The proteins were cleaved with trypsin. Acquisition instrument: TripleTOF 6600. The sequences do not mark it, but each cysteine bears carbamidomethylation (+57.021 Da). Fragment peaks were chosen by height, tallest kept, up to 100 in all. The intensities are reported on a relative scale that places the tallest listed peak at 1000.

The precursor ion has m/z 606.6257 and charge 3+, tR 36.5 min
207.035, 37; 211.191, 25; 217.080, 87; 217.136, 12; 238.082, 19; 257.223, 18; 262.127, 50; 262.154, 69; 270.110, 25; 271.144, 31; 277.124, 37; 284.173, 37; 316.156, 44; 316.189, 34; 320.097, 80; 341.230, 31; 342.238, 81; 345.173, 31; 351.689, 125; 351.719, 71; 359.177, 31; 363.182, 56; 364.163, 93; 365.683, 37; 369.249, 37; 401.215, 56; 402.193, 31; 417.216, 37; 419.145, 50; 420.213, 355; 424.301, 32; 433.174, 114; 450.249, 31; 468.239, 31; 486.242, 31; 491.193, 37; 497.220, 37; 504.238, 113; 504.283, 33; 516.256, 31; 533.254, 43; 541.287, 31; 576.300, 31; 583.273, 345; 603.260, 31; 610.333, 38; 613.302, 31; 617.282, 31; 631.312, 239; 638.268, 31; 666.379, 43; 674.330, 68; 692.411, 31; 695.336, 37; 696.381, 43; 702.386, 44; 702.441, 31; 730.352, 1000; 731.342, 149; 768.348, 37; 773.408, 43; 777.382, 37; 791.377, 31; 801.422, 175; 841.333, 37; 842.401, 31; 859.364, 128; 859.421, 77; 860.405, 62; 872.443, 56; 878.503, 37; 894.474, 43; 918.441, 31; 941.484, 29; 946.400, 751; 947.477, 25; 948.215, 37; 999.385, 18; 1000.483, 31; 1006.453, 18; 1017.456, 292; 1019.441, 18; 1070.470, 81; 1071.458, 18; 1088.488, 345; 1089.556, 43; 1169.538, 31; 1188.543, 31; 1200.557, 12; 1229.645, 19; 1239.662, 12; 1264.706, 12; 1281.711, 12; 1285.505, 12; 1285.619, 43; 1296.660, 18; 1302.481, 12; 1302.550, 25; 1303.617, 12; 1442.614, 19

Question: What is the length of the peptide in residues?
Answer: Number of residues: 17.

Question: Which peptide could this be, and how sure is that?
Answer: {"VVIGM(ox)DVAASEFYGTDK": "very strong, 99%"}

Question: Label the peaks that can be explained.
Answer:
SE internal	217.080
y3-H2O	345.173
y3	363.182
y6++	365.683
b4	369.249
y4-H2O	402.193
VIGM(ox) internal	417.216
y4	420.213
IGM(ox)D internal	433.174
y5	583.273
b6-H2O	613.302
b6	631.312
b7-CH4SO	666.379
a7	702.386
b7	730.352
a8	773.408
b8	801.422
y7-H2O	841.333
y7	859.364
b9	872.443
b10-H2O	941.484
y8	946.400
y9	1017.456
y10-H2O	1070.470
y10-NH3	1071.458
b11	1088.488
y11-H2O	1169.538
y12-NH3	1285.505
y12	1302.550
y14-CH4SO	1442.614

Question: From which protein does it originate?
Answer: phosphopyruvate hydratase (COLO4_29824, A0A1R3HD25), residues 246 to 262.

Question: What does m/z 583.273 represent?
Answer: That peak, m/z 583.273, is y5: the last 5 residues (YGTDK), charge 1+.

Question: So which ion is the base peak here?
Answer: m/z: 730.352 | Ion: b7 | Description: the first 7 residues (VVIGMDV), charge 1+

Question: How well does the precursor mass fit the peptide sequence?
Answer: Taking 606.6257 as the calculated m/z, the error equals 0.0 ppm.